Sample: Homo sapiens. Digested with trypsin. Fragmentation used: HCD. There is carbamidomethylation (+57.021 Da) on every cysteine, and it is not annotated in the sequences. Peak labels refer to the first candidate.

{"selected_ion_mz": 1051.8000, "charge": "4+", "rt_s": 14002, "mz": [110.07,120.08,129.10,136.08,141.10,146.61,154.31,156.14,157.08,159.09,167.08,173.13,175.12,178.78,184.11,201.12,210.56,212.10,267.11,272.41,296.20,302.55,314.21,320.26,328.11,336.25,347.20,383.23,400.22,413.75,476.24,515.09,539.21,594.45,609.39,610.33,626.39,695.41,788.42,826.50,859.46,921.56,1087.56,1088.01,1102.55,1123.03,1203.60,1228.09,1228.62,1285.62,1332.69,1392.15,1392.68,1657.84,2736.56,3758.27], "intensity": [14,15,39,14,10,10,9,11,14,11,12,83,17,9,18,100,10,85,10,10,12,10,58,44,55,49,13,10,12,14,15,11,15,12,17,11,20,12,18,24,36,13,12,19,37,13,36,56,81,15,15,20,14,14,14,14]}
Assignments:
m/z 175.12: y1
m/z 347.20: y3
m/z 476.24: y4
m/z 788.42: y7
m/z 859.46: y8
m/z 1102.55: y10
m/z 1203.60: y11
m/z 1123.03: y20 2+
m/z 1228.09: y22 2+
m/z 1285.62: y23 2+
m/z 201.12: b2
m/z 314.21: b3
m/z 826.50: b8
m/z 296.20: b3-H2O
m/z 609.39: b6-H2O
m/z 173.13: a2
m/z 184.11: internal PN-CO
m/z 212.10: internal PN
m/z 328.11: internal PDD
m/z 400.22: internal SIQA
m/z 539.21: internal PNPDD
m/z 159.09: W immonium
Possible identities: {"TVLLSIQALLSAPNPDDPLANDVAEQWKTNEAQAIETAR with an M+1 precursor": "75%", "TVLLSIQALLSAPNPDDPLAN(deam)DVAEQWKTNEAQAIETAR": "10%", "TVLLSIQALLSAPNPDDPLANDVAEQ(deam)WKTNEAQAIETAR": "5%"}